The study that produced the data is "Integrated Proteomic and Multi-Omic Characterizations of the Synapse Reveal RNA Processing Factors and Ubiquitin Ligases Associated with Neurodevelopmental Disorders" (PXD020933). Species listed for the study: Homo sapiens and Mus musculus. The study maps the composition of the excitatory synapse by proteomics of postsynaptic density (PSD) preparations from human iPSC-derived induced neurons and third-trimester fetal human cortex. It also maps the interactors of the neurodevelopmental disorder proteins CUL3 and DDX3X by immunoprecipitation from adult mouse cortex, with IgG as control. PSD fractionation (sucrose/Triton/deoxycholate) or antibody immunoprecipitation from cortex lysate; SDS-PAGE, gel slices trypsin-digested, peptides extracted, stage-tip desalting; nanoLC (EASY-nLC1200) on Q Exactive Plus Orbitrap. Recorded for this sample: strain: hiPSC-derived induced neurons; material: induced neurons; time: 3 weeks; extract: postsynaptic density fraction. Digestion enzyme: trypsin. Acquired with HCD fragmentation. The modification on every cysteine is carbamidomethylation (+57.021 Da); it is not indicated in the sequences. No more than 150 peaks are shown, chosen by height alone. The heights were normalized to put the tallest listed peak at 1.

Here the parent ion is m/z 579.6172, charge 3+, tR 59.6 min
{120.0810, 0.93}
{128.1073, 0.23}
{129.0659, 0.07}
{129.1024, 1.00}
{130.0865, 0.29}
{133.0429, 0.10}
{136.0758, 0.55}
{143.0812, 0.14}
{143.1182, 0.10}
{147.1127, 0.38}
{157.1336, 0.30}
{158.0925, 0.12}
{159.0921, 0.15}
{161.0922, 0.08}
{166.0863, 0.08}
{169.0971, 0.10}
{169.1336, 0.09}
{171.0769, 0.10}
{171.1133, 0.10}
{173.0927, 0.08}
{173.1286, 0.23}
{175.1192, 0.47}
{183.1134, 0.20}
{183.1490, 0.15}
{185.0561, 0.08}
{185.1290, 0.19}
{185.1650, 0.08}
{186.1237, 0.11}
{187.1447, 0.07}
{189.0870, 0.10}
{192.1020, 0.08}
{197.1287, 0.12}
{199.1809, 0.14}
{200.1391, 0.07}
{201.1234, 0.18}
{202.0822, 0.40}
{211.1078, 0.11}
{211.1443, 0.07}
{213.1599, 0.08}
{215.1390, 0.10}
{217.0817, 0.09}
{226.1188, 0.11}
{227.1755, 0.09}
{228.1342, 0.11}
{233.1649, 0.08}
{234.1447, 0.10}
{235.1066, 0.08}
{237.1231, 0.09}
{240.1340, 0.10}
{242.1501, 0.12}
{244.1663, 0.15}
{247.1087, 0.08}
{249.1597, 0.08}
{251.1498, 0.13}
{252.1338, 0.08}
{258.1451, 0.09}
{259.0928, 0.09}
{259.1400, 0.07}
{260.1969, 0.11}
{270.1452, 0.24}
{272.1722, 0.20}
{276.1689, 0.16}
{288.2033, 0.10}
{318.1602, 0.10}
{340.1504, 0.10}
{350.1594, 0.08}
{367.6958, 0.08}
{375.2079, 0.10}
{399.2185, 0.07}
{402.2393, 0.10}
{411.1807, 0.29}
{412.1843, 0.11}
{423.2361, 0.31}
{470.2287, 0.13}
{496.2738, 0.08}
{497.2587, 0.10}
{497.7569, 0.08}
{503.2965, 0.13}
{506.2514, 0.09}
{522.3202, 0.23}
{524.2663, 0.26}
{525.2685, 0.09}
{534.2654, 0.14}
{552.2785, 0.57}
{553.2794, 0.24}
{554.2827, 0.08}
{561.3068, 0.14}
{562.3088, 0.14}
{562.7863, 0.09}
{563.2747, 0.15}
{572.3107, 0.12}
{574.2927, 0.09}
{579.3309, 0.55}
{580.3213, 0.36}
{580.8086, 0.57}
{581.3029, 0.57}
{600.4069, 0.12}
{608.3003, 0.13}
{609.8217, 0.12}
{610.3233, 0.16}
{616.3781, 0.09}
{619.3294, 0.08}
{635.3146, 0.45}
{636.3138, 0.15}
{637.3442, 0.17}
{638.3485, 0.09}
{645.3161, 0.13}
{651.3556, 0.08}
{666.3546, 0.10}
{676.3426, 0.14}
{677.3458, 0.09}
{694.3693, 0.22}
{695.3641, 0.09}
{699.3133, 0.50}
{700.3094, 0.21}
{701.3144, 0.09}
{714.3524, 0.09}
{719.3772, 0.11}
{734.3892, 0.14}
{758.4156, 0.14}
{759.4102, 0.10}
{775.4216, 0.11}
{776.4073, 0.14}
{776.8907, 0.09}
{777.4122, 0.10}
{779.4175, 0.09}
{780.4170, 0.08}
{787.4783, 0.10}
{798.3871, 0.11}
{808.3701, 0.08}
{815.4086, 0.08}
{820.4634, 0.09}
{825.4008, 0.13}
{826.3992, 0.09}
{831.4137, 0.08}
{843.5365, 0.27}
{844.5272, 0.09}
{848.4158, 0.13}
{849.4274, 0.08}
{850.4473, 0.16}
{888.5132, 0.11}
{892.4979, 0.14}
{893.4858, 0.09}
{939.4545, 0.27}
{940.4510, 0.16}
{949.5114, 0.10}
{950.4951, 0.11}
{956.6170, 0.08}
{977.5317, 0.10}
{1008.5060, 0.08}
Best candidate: LCHLLGMNVM(ox)EFTR (0.99)
Monoisotopic mass: 1735.8208 Da
Mass error: +5.2 ppm
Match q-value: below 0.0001
Observed mass: 1735.830 Da
Order taken from the database: L1-H3
Marked peaks: y1 at 175.1192, y2 at 276.1689, y3 at 423.2361, y4 at 552.2785, y5 at 699.3133, y5(2+) at 350.1594, y6 at 798.3871, b3 at 411.1807, b4 at 524.2663, b5 at 637.3442, b6 at 694.3693, b7 at 825.4008, b8 at 939.4545, b8(2+) at 470.2287, y1-NH3 at 158.0925, y2-NH3 at 259.1400, y4-H2O at 534.2654, y5-CH4SO at 635.3146, y5-CH4SO(2+) at 318.1602, b4-H2O at 506.2514, a4 at 496.2738, imm. F at 120.0810, imm. C(cam) at 133.0429, b3 M+1 at 412.1843, b4 M+1 at 525.2685, y4 M+1 at 553.2794, y4 M+2 at 554.2827, y5-CH4SO M+1 at 636.3138, b5 M+1 at 638.3485, b7 M+1 at 826.3992, b8 M+1 at 940.4510